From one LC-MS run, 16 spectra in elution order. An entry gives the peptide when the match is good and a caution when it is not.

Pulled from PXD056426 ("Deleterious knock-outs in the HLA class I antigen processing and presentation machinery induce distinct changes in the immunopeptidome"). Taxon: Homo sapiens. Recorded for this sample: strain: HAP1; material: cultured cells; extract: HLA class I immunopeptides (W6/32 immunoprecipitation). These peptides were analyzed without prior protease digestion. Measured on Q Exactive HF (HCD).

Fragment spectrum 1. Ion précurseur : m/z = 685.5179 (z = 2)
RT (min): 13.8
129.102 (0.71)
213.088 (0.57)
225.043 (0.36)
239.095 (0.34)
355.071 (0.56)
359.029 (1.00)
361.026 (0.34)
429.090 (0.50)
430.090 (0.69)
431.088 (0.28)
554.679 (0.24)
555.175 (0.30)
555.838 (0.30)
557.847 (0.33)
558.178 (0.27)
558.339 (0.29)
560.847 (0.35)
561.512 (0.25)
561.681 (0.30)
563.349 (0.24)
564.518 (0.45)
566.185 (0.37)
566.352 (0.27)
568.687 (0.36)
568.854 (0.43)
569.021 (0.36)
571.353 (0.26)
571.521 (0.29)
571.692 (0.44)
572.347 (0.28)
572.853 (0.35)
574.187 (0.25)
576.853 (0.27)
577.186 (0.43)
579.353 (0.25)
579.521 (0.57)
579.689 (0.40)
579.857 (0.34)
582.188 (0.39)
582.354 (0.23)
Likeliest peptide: not identified

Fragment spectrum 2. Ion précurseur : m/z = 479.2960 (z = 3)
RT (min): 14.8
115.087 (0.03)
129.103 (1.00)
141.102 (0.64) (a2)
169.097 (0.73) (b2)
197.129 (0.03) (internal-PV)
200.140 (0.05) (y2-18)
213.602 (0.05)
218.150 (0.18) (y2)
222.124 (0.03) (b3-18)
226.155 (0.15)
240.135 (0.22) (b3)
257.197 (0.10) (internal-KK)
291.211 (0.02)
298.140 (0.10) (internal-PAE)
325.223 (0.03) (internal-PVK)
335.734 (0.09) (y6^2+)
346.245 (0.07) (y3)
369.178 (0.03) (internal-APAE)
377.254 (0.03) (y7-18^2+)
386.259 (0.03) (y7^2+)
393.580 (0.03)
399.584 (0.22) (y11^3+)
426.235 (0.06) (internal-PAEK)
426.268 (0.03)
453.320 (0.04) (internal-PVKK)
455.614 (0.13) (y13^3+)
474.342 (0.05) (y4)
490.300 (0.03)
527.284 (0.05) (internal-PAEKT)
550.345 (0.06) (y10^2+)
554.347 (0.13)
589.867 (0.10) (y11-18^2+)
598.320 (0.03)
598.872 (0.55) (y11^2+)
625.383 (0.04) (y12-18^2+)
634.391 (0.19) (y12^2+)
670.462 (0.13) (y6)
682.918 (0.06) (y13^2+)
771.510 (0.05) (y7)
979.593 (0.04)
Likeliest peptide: APAPAEKTPVKKKA (99%)
Error: +7.2 ppm; Organism: Homo sapiens

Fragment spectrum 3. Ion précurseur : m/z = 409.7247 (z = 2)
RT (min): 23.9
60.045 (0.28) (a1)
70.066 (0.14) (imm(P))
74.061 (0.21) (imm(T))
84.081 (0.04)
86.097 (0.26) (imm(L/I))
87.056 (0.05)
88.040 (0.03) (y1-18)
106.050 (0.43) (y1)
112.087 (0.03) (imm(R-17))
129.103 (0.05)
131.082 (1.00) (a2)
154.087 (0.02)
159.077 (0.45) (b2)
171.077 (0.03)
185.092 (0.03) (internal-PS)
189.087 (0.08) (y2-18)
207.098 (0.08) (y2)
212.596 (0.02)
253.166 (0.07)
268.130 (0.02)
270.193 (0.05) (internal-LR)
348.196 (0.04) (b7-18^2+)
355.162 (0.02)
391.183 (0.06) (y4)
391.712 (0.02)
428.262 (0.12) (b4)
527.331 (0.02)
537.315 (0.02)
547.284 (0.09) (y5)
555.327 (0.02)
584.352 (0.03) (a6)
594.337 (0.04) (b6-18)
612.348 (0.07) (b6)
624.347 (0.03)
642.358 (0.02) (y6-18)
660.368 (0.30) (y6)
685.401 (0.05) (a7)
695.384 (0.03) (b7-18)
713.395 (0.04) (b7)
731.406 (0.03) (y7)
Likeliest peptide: SALRPSTS (98%)
Error: +6.7 ppm; Organism: Homo sapiens

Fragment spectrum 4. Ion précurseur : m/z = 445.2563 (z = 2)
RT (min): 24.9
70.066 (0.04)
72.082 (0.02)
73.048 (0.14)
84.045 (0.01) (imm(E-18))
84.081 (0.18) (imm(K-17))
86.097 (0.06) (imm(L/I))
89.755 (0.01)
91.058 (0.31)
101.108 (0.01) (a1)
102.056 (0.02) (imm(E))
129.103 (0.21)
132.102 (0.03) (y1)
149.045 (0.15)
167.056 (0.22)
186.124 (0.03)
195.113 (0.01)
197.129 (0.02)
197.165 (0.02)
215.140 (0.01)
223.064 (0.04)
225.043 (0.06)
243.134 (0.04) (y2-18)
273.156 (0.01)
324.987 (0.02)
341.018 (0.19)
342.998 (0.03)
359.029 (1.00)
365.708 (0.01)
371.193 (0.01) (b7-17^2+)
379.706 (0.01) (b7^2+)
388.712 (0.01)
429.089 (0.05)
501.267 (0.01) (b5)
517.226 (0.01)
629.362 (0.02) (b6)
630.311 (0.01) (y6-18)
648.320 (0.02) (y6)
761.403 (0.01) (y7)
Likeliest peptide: KLDSGKEL (90%)
Error: +7.2 ppm

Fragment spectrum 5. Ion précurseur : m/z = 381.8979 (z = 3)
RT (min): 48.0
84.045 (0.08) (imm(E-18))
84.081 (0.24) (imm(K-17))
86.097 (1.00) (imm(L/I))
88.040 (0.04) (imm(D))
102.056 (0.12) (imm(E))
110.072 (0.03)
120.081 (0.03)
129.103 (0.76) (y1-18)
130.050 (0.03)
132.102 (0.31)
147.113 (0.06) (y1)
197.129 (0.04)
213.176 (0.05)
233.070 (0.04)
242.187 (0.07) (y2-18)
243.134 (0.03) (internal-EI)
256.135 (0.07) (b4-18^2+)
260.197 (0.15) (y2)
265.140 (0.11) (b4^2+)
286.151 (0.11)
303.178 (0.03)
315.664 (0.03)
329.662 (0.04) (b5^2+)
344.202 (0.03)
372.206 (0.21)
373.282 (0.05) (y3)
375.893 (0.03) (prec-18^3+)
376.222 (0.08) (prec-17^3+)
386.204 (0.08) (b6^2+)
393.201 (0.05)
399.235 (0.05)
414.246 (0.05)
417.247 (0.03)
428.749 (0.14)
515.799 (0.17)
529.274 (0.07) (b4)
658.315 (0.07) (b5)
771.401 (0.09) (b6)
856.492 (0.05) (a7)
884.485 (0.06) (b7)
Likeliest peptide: KRDEEILLK (95%)
Error: +5.2 ppm; Organism: Homo sapiens

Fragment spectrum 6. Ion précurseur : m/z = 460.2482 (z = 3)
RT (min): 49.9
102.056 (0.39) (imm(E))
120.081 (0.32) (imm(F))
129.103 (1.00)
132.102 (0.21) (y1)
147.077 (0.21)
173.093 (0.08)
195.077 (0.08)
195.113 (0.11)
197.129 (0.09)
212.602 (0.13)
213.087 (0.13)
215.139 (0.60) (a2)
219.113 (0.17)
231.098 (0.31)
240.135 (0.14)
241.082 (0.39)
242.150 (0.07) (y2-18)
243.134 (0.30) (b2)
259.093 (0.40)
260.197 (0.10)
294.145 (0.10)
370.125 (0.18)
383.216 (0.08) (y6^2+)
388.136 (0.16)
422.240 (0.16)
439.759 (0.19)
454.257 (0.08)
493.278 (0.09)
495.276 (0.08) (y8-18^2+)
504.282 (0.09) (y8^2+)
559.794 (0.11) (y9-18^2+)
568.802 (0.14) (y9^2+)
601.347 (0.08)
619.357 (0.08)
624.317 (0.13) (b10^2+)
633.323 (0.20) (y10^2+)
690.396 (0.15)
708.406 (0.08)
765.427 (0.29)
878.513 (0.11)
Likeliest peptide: IEENKEKFTQL (95%)
Error: +6.4 ppm; Organism: Homo sapiens
Likely interfering peptide: IEEELGSKAKFAG/3 at m/z 460.25, with y2 = 147.08; y3 = 294.15; y4 = 422.24; y5 = 493.28; y7 = 708.41; y8 = 765.43; y9 = 878.51

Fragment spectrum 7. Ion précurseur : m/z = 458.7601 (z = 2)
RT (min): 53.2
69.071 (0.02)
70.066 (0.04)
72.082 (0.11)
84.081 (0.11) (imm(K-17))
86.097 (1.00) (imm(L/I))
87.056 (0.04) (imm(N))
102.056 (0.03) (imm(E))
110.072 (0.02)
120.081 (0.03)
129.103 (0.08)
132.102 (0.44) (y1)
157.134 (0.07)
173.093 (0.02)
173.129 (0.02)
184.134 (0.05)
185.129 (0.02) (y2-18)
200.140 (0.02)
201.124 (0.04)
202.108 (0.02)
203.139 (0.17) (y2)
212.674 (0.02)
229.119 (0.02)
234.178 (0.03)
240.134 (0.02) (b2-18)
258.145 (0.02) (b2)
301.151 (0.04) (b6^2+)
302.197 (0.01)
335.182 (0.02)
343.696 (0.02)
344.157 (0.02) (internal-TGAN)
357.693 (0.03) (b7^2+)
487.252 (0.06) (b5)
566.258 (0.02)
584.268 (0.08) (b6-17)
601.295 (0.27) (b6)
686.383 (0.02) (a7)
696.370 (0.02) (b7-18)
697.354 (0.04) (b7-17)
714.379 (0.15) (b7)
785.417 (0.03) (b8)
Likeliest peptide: KETGANLAI (90%)
Error: +3.4 ppm; Organism: Homo sapiens

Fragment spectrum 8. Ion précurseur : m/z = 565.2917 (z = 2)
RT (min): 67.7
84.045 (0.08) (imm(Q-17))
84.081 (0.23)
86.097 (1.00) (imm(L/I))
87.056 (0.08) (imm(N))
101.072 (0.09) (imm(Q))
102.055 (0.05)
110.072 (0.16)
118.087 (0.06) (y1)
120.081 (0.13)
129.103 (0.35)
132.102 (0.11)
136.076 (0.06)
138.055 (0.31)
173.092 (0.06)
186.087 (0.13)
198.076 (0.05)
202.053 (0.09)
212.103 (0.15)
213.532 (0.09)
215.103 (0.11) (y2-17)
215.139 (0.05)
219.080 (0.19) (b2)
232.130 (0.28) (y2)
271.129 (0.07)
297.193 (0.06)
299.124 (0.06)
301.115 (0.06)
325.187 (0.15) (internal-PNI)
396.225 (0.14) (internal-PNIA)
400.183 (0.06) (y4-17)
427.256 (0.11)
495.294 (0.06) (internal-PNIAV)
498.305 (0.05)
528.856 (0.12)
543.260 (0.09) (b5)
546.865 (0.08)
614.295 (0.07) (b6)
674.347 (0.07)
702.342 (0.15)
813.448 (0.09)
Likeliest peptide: AM(ox)PNIAVGQNV (95%)
Error: +8.1 ppm; Organism: Homo sapiens

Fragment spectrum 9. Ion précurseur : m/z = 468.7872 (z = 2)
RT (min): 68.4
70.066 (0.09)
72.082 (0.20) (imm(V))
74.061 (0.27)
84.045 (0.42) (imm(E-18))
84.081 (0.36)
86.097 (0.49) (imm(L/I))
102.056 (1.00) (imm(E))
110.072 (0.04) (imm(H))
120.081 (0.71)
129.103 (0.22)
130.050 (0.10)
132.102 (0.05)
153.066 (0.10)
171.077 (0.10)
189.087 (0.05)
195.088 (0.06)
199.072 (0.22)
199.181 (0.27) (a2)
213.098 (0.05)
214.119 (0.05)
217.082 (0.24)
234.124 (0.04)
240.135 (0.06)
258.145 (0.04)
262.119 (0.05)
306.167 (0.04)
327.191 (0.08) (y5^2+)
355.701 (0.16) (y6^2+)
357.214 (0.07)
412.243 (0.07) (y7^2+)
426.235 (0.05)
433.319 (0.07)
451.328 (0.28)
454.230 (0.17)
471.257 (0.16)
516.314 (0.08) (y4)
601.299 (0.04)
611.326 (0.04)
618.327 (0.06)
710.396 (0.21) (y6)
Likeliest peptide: LIGHLERV (80%); else LLGHDIRI (5%)
More than one sequence is compatible with the scan.

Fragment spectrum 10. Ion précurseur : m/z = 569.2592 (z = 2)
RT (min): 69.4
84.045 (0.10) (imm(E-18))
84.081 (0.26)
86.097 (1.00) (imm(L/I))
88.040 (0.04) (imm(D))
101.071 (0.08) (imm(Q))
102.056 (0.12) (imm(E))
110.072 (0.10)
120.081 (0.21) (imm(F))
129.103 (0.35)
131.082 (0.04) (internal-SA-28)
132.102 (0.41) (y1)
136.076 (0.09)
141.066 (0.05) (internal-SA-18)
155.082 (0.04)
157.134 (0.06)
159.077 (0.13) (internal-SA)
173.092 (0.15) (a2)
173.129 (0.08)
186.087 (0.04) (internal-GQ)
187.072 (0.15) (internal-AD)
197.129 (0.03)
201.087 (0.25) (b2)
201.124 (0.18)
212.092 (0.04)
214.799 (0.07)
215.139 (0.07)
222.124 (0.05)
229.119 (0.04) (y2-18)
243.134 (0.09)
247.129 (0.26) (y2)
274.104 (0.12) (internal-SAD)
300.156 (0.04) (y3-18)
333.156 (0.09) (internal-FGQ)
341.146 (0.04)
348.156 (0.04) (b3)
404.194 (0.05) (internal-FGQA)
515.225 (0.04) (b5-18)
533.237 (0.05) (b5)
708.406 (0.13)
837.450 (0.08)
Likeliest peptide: AEFGQAESADI (90%)
Error: +4.6 ppm; Organism: Homo sapiens

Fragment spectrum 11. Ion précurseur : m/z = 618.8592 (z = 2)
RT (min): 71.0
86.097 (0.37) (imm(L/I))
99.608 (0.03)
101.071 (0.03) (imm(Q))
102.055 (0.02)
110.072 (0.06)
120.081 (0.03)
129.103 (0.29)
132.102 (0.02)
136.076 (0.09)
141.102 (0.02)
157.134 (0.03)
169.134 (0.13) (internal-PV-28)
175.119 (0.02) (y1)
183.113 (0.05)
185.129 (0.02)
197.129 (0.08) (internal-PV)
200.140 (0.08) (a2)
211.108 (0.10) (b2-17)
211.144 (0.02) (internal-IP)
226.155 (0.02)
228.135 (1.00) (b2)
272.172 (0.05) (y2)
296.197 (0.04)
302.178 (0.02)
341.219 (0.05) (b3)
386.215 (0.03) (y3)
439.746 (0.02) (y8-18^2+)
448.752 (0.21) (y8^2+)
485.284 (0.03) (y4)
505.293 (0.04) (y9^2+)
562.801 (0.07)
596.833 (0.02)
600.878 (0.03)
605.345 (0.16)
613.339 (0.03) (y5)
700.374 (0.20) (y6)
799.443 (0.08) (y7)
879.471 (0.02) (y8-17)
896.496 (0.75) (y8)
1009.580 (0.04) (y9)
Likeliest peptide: LNIPVSQVNPR (99%)
Error: +4.2 ppm

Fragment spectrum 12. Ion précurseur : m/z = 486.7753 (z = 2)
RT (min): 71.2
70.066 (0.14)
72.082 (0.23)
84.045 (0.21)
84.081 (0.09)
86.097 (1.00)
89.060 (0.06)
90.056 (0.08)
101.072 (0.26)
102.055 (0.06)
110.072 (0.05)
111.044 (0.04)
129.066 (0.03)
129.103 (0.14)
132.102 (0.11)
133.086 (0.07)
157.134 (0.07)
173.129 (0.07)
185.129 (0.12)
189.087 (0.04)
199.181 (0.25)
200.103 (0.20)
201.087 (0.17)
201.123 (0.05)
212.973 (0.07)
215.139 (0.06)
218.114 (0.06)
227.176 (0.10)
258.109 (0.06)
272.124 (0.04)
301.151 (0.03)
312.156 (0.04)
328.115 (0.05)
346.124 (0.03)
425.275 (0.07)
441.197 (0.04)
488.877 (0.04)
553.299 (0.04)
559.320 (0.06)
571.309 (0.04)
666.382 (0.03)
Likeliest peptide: no confident match

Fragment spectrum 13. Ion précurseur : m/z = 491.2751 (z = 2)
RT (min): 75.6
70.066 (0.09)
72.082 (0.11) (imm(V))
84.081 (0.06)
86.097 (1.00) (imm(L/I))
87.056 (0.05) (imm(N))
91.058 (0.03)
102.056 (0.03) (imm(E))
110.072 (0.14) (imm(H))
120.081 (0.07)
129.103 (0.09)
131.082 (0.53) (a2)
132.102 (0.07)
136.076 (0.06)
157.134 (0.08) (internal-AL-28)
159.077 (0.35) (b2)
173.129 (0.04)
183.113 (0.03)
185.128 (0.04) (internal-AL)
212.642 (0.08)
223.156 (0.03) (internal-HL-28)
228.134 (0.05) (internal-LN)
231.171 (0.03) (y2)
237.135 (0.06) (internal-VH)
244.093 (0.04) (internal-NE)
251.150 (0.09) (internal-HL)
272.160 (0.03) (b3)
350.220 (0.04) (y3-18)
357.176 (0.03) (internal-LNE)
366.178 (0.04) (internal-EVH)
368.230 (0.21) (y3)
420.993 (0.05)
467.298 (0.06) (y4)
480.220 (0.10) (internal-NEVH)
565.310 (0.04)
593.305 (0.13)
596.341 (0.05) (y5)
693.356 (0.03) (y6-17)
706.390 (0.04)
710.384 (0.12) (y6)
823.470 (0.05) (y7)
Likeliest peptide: SALNEVHLV (99%)
Error: +6.7 ppm; Organism: Homo sapiens

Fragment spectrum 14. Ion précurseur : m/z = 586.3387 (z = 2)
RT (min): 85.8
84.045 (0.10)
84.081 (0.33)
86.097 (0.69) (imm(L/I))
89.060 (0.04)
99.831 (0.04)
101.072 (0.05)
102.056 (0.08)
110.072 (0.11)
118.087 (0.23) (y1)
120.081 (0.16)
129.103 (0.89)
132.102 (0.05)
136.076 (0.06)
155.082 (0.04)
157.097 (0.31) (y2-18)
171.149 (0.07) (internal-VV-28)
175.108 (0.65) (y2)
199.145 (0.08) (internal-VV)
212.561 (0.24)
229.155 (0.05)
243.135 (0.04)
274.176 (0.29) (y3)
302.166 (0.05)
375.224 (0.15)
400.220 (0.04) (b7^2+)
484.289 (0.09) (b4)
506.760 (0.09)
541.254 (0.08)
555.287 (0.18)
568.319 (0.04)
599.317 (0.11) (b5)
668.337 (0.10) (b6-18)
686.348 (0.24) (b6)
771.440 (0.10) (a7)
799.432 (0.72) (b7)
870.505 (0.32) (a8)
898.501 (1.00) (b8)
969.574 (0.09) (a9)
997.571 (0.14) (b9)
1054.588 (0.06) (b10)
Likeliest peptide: RVIDDSLVVGV (99%)
Error: +1.7 ppm; Organism: Homo sapiens

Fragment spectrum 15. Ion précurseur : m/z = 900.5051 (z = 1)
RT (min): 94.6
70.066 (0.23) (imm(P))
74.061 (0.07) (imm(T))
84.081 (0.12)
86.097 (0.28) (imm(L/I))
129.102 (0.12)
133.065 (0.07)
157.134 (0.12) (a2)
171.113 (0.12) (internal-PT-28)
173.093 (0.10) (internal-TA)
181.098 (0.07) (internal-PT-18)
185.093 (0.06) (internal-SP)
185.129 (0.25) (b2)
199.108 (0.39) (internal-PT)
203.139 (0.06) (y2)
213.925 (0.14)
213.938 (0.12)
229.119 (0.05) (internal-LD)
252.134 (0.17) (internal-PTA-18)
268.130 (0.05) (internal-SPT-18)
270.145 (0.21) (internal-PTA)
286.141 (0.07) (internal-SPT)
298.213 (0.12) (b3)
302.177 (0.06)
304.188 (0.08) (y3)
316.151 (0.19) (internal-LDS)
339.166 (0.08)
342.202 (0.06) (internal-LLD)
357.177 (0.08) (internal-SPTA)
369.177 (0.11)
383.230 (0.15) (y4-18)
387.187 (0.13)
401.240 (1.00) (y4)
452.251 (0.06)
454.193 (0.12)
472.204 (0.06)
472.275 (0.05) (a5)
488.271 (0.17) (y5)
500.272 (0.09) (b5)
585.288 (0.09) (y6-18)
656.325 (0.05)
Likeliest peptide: ALLDSPTAL (90%)
Error: +1.6 ppm; Organism: Homo sapiens

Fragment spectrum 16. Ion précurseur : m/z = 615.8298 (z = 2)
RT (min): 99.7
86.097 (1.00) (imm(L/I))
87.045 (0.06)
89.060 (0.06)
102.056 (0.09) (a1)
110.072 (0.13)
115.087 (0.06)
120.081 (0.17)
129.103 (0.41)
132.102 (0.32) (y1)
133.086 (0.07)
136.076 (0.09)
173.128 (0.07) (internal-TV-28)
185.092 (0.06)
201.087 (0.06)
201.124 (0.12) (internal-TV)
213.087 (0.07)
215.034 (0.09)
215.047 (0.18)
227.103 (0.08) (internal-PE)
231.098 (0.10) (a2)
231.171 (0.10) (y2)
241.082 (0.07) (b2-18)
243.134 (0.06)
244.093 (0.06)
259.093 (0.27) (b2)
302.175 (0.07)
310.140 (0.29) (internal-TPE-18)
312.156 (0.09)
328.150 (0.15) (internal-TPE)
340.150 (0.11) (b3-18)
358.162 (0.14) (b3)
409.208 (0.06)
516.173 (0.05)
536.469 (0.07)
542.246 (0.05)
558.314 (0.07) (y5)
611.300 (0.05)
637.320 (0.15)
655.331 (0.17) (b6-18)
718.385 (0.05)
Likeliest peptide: EEVLTTPETVL (90%)
Error: +4.8 ppm; Organism: Homo sapiens